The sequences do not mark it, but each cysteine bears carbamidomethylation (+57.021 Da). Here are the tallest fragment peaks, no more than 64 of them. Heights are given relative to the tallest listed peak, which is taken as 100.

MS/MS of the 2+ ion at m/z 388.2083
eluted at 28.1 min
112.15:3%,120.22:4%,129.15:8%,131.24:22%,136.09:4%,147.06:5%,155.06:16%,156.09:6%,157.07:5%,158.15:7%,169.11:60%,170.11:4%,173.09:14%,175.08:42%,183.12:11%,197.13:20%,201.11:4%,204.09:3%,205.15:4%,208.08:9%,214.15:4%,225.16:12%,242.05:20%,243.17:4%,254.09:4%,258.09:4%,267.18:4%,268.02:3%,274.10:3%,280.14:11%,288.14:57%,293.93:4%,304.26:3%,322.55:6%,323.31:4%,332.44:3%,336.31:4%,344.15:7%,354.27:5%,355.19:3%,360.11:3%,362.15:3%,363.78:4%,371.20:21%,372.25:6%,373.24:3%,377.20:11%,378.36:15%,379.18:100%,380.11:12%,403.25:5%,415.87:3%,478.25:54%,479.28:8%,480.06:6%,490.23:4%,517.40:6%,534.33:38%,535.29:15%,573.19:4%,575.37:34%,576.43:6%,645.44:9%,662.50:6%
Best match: EAPVGFR
Confidence: 99%
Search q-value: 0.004
Assignments:
y5^2	288.14
y4	478.25
y1	175.08
y5	575.37
a2	173.09
b2-H2O	183.12
b3-H2O	280.14
y4 isotope	479.28
y5 isotope	576.43
b2	201.11
y3-NH3	362.15

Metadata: Biological source: Methylorubrum extorquens PA1. Cleavage enzyme: trypsin. Data were collected with HCD fragmentation on Orbitrap Fusion. Expect fragment mass errors of up to 0.5 m/z.